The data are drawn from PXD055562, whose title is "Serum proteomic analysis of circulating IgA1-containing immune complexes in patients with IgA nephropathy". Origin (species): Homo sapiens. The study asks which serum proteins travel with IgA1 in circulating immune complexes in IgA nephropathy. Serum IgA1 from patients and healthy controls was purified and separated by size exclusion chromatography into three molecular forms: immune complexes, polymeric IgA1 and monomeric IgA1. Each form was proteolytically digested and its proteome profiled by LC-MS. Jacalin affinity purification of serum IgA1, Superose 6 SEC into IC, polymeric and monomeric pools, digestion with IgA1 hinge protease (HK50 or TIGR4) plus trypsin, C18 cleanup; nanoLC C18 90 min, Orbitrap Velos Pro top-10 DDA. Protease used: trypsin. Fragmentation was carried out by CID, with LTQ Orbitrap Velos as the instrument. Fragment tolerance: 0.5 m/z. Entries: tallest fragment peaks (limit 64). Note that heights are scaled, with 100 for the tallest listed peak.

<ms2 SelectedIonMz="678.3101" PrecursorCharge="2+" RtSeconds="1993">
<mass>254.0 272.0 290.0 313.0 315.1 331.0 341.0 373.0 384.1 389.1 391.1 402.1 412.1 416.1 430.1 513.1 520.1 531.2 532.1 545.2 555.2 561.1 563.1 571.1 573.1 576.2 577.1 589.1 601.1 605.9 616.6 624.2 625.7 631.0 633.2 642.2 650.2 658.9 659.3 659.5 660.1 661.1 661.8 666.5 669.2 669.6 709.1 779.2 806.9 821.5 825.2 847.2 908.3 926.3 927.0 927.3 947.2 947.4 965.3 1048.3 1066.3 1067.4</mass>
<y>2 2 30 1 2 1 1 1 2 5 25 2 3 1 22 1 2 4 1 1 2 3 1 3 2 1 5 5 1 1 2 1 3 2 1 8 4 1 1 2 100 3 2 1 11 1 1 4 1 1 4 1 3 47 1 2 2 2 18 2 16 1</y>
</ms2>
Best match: DASGVTFTWTPSS
Posterior probability: 0.99
Molecular formula: C60H86N14O22
Monoisotopic mass: 1354.6041 Da
Precursor error: +1.1 ppm
Explained intensity: 79%
Bond coverage: 5 of 12
Protein: Immunoglobulin heavy constant alpha 1 (IGHA1, P01876)
Position in protein: 154-166
Organism: Homo sapiens
Observed mass: 1354.606 Da
Peptide ends: one end was not made by the enzyme
Fragment assignments: 660.1 b7-H2O | 926.3 y8 | 290.0 y3 | 391.1 y4 | 430.1 b5 | 965.3 b9 | 1066.3 b10 | 669.2 precursor-H2O++ | 577.1 y5 | 825.2 y7 | 650.2 a7 | 531.2 b6 | 779.2 b8 | 412.1 b5-H2O | 661.1 b7-H2O isotope | 908.3 y8-H2O | 402.1 a5 | 1067.4 b10 isotope | 532.1 b6 isotope